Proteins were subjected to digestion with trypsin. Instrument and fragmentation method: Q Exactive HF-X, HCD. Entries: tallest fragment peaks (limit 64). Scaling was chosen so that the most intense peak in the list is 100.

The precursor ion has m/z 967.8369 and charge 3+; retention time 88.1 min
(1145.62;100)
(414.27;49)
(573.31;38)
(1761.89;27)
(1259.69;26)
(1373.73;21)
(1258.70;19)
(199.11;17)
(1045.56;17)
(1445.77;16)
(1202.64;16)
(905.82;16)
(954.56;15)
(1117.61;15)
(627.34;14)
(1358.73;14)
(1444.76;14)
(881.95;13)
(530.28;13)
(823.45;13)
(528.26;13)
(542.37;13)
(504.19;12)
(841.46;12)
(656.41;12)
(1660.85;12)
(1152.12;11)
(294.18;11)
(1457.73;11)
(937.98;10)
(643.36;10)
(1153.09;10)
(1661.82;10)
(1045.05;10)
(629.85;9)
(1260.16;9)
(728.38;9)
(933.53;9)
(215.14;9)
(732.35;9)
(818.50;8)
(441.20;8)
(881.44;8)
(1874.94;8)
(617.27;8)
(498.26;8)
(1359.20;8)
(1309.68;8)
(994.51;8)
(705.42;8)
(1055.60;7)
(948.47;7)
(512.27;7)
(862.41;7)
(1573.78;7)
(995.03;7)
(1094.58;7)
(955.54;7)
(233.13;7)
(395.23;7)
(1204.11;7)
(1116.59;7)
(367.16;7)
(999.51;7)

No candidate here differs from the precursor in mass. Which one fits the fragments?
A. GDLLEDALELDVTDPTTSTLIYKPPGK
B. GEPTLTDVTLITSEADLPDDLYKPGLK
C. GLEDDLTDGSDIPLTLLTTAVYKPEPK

The answer is B, GEPTLTDVTLITSEADLPDDLYKPGLK.

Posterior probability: 99%
Fragment annotation:
ion	m/z
y4	414.27
y5	542.37
y6	705.42
y7	818.50
y8	933.53
y10	1145.62
y10^2	573.31
y11	1258.70
y11^2	629.85
y12	1373.73
y13	1444.76
y14	1573.78
y15	1660.85
y16	1761.89
y16^2	881.44
y17	1874.94
y17^2	937.98
y19^2	1045.05
y20^2	1094.58
y21^2	1152.12
y22^2	1202.64
y24^2	1309.68
b5	498.26
b14	1457.73
b4-H2O	367.16
internal PT	199.11
internal TL	215.14
internal DLPD	441.20
internal PTLTD	528.26
internal PTLTDV	627.34
internal PDDLYK	732.35
y13 iso1	1445.77